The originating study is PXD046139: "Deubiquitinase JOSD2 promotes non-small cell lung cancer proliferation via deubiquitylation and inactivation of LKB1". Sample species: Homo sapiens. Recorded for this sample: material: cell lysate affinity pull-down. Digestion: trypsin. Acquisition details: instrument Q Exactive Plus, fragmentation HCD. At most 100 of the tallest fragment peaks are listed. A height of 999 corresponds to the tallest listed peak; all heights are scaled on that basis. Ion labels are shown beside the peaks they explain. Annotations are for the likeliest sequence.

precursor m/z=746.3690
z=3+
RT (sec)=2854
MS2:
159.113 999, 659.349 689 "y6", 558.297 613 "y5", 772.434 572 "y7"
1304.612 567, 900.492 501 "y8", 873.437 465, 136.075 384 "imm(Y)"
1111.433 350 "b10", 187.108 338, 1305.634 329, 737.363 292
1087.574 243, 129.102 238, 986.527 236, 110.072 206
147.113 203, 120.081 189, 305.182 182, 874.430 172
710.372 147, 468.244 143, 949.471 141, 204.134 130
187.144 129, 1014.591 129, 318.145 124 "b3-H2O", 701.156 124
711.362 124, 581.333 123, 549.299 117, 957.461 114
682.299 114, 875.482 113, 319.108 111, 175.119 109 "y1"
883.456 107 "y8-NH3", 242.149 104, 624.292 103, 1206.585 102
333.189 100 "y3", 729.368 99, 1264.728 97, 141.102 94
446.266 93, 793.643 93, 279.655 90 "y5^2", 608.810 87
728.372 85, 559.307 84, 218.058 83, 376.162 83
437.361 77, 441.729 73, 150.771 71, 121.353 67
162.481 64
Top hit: ATYC(cam)SVGDQELLQITPQGTR (highly likely)
PTMs: carbamidomethylation on C4; Chemical formula: C94H153N27O34S; Calculated mass: 2236.0794 Da; Share of listed intensity explained: 31%; Bonds covered: 7 of 19; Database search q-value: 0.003; Organism: Homo sapiens; Neutral mass: 2236.085 Da; Stretches of unproven order: A1-E10, P16-Q17, G18-T19